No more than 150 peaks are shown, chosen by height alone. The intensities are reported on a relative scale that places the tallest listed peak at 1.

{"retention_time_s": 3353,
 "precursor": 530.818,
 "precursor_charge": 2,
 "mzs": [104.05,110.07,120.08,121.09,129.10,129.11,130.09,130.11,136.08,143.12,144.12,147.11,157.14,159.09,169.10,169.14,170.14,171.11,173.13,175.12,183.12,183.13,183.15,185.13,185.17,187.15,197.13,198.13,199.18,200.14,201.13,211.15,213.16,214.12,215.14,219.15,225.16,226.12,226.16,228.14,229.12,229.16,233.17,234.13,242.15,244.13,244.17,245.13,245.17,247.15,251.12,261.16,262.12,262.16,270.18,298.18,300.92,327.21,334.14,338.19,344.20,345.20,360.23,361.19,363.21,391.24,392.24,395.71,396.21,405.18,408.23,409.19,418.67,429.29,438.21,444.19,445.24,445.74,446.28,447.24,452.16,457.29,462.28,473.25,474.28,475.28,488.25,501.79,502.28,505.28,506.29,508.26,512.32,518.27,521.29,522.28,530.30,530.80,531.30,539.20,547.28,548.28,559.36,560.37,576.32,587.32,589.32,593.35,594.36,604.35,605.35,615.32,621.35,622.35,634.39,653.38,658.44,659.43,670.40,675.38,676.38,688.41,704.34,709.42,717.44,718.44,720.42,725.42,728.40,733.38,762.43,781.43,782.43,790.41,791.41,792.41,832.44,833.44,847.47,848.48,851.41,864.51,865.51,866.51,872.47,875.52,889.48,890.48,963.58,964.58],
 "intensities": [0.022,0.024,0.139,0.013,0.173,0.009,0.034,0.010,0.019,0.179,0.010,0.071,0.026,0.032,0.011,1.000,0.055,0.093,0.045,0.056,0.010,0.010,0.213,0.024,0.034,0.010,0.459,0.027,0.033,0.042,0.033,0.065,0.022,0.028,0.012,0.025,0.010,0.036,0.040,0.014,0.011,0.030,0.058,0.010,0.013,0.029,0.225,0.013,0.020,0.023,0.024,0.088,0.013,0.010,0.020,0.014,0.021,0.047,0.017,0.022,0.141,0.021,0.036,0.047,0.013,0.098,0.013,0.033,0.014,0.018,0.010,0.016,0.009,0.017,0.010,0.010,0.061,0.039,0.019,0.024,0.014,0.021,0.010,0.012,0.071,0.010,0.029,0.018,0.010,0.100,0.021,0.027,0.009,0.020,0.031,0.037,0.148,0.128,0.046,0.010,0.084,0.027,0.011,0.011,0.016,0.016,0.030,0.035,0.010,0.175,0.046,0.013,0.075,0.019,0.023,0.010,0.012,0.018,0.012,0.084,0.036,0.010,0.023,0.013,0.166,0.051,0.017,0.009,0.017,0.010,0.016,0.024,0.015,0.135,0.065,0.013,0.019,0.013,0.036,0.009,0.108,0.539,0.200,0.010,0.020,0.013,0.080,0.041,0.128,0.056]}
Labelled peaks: 147.11 = y1, 244.17 = y2, 391.24 = y3, 505.28 = y4, 604.35 = y5, 717.44 = y6, 864.51 = y7, 963.58 = y8, 197.13 = b2, 344.20 = b3, 670.40 = b6, 129.10 = y1-18, 130.09 = y1-17, 226.16 = y2-18, 488.25 = y4-17, 587.32 = y5-17, 847.47 = y7-17, 653.38 = b6-17, 169.14 = a2, 185.17 = internal IV-28, 213.16 = internal IV, 214.12 = internal VN, 219.15 = internal VF-28, 233.17 = internal FI-28, 234.13 = internal NF-28, 245.13 = internal FP, 247.15 = internal VF, 261.16 = internal FI, 262.12 = internal NF, 327.21 = internal IVN, 360.23 = internal VFI, 474.28 = internal FIVN, 120.08 = F immonium, 121.09 = F immonium 13C, 130.11 = y1-18 13C, 170.14 = a2 13C, 198.13 = b2 13C, 245.17 = y2 13C, 262.16 = internal FI 13C, 345.20 = b3 13C, 392.24 = y3 13C, 475.28 = internal FIVN 13C, 506.29 = y4 13C, 605.35 = y5 13C, 718.44 = y6 13C, 848.48 = y7-17 13C, 865.51 = y7 13C, 866.51 = y7 13C2, 964.58 = y8 13C
Hits: {"PVFIVNFPK": "99%"}
PTMs: none; Elemental formula: C54H81N11O11; Calculated mass: 1059.6117 Da; Intensity explained: 58%; Measured neutral mass: 1059.621 Da; Order not fixed by the main ion series: none

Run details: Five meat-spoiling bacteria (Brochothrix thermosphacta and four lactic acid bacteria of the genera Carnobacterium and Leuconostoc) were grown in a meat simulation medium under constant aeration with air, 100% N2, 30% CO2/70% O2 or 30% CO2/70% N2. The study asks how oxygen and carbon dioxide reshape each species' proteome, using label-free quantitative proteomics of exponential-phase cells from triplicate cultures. Protein cleavage by trypsin. Instrument: Q Exactive HF-X (fragmentation by HCD).